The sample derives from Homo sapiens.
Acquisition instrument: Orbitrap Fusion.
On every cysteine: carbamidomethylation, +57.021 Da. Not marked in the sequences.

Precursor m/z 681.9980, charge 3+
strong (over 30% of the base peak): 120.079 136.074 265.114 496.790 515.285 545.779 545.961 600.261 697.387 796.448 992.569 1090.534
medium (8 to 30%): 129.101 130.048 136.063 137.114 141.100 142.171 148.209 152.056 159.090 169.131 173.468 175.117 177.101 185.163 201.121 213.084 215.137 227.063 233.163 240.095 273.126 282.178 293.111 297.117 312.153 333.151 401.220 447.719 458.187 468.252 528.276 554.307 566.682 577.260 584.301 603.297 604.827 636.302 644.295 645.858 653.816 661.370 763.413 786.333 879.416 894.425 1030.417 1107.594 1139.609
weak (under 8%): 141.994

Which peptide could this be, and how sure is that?
YEQGFITDPVVLS(ph)PKDR
Confidence: confident, 99%
Alternative assignments: n/a

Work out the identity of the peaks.
136.074 Y immonium, 496.790 y9-H3PO4++, 992.569 y9-H3PO4, 545.779 y9++, 265.114 a2, 515.285 y4, 697.387 y6-H3PO4, 120.079 F immonium, 796.448 y7-H3PO4, 1090.534 y9, 293.111 b2, 604.827 y11-H3PO4++, 333.151 internal-QGF, 661.370 y12-H3PO4++, 763.413 y14-H3PO4++, 603.297 y10++, 584.301 y5-H3PO4, 894.425 y7, 175.117 y1, 653.816 y11++, 1107.594 y10-H3PO4, 213.084 internal-DP, 215.137 internal-IT, 554.307 y10-H3PO4++, 447.719 y7++, 312.153 internal-DPV

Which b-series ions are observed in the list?
b2.

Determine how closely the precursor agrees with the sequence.
Taking 681.9978 as the calculated m/z, the error equals +0.4 ppm.

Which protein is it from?
Inosine-5'-monophosphate dehydrogenase 2 (IMPDH2, P12268), residues 110 to 126.